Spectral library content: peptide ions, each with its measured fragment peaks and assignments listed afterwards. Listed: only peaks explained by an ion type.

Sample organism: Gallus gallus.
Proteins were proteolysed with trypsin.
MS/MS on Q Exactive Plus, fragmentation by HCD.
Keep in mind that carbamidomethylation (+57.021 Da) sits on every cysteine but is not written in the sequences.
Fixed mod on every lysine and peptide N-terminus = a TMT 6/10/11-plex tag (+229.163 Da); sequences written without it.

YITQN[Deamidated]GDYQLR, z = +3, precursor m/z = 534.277
101.071 27 "imm. Q"
136.076 33 "imm. Y"
145.060 5 "int N[Deamidated]G-CO"
158.092 8 "y1-NH3"
173.055 6 "int N[Deamidated]G"
175.119 33 "y1"
212.102 4 "int TQ-H2O"
230.113 3 "int TQ"
230.170 35 "tag ion"
271.176 6 "y2-NH3"
288.082 7 "int N[Deamidated]GD"
288.202 19 "y2"
292.129 8 "int YQ"
365.238 18 "a1"
393.232 100 "b1"
399.234 9 "y3-NH3"
416.261 20 "y3"
478.322 15 "a2"
488.727 7 "y8-H2O^2"
506.317 70 "b2"
579.322 51 "y4"
589.355 37 "b3-H2O"
607.364 28 "b3"
694.350 14 "y5"
735.427 5 "b4"
751.371 32 "y6"
848.391 5 "y7-H2O"
849.373 6 "y7-NH3"
866.398 38 "y7"
977.429 12 "y8-NH3"
994.458 3 "y8"
1022.502 3 "b7"
ID confidence: high, 99%

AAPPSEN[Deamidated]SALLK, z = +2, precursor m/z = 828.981
169.098 4 "int AP"
230.170 66 "tag ion"
273.212 23 "a1"
282.145 3 "int PPS"
301.207 56 "b1"
344.249 27 "a2"
372.243 100 "b2"
376.275 34 "y1"
469.298 7 "b3"
489.358 18 "y2"
526.213 22 "int PPSEN[Deamidated]"
594.843 8 "y9^2"
602.445 10 "y3"
634.358 5 "y10-H2O^2"
643.362 57 "y10^2"
673.481 9 "y4"
760.510 68 "y5"
782.424 8 "b6"
819.984 4 "prec-H2O^2"
875.532 22 "y6"
897.449 19 "b7"
1004.583 5 "y7"
1091.617 8 "y8"
1188.663 19 "y9"
1267.695 4 "y10-H2O"
1281.688 5 "b11"
1285.716 44 "y10"
1356.755 9 "y11"
ID confidence: high, 99%

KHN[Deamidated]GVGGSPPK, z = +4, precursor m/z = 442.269
110.071 61 "imm. H"
230.170 78 "tag ion"
237.167 19 "y2^2"
285.693 29 "y3^2"
362.747 16 "b2^2"
376.275 85 "y1"
420.260 60 "b3^2"
448.768 13 "b4^2"
473.327 100 "y2"
498.300 11 "b5^2"
526.816 14 "b6^2"
555.326 27 "b7^2"
570.377 6 "y3"
589.836 32 "b8-H2O^2"
598.841 16 "b8^2"
ID confidence: high, 99%